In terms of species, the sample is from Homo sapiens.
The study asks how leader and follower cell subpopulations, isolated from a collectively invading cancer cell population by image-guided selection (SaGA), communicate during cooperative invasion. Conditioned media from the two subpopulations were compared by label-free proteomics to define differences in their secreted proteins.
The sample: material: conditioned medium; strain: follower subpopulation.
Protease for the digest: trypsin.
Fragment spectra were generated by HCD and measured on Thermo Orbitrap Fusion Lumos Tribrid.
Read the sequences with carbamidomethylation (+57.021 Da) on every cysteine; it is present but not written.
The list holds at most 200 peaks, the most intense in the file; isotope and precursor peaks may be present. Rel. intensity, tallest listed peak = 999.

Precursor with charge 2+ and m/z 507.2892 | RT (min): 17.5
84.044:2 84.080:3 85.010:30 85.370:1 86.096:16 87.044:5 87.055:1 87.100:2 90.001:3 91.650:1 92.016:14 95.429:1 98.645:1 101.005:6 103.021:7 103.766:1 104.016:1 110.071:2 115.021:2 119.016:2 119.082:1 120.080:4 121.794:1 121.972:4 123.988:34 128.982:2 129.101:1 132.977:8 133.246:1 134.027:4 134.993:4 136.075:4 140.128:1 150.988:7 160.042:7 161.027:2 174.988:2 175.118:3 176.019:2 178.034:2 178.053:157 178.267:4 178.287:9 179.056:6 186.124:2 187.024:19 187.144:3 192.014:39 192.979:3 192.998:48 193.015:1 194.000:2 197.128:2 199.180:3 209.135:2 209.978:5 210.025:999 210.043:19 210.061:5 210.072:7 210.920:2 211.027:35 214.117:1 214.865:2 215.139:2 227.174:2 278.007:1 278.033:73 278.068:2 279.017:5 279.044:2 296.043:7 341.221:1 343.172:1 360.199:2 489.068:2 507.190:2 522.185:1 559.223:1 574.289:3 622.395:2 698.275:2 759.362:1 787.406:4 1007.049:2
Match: LLNVVDNAR (very low, 30%)
Measured neutral mass: 1012.564 Da
Ion assignments: 86.096 [imm(L/I)], 87.055 [imm(N)], 87.100 [imm(L/I) 13C], 175.118 [y1], 199.180 [a2], 227.174 [b2], 341.221 [b3], 343.172 [y3-NH3], 360.199 [y3], 574.289 [y5], 787.406 [y7]